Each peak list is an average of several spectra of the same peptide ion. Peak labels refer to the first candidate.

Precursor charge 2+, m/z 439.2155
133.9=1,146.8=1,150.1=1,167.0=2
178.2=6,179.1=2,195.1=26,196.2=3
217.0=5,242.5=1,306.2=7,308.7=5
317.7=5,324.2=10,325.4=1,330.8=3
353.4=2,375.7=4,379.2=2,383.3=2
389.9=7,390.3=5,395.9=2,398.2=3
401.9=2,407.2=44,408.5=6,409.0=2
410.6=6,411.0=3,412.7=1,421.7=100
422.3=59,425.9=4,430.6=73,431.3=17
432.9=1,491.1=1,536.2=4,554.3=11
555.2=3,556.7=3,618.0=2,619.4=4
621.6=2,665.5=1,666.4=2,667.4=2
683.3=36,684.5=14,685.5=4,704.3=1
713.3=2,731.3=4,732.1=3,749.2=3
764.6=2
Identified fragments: 407.2 = y3 +M[Oxidation]LK; 554.3 = y4 +F; 683.3 = y5 +E; 195.1 = b2 +GH; 324.2 = b3 +E; 731.3 = b6 +FM[Oxidation]L; 306.2 = b3-H2O; 167.0 = a2; 430.6 = parent-H2O++; 555.2 = y4 isotope
Peptide: GHEFM[Oxidation]LK (very high)
Elemental formula: C39H60N10O11S
Monoisotopic mass: 876.4164 Da
Intensity explained: 41%
Bonds covered: 4 of 6
Species: Escherichia coli
Order not shown by the fragments: G1-H2, M5-L6

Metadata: The biological source of the sample is Escherichia coli. Fragmentation was done with CID. The fragment scans are low resolution (about ±0.5 m/z).